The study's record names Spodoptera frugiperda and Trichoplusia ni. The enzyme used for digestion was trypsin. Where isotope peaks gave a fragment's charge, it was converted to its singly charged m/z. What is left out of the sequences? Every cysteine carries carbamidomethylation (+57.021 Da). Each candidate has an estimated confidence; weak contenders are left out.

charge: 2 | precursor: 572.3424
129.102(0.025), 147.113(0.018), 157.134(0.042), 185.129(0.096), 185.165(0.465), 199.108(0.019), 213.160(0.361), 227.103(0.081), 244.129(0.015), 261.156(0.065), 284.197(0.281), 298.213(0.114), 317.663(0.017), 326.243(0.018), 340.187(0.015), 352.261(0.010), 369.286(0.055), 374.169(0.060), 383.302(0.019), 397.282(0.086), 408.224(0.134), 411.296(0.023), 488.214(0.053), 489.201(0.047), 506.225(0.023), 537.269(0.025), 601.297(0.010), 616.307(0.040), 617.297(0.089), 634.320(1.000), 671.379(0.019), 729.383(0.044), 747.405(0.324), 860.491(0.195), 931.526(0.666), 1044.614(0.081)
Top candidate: VLALLPEFNK
Conf.: 0.99
Elemental formula: C55H90N12O14 | Theoretical neutral mass: 1142.6699 Da | Precursor mass error: +0.3 ppm | Bond coverage: 9 of 9 | Neutral mass: 1142.670 Da
Assignments: 147.113: y1 +K, 261.156: y2 +N, 408.224: y3 +F, 537.269: y4 +E, 634.320: y5 +P, 317.663: y5(2+), 747.405: y6 +L, 860.491: y7 +L, 931.526: y8 +A, 1044.614: y9 +L, 213.160: b2 +VL, 284.197: b3 +A, 397.282: b4 +L, 129.102: y1-H2O, 244.129: y2-NH3, 616.307: y5-H2O, 617.297: y5-NH3, 185.165: a2, 369.286: a4, 157.134: LA-CO internal, 185.129: LA internal, 199.108: PE-CO internal, 227.103: PE internal, 298.213: LAL internal, 340.187: LPE internal, 374.169: PEF internal, 411.296: LALL internal, 488.214: PEFN internal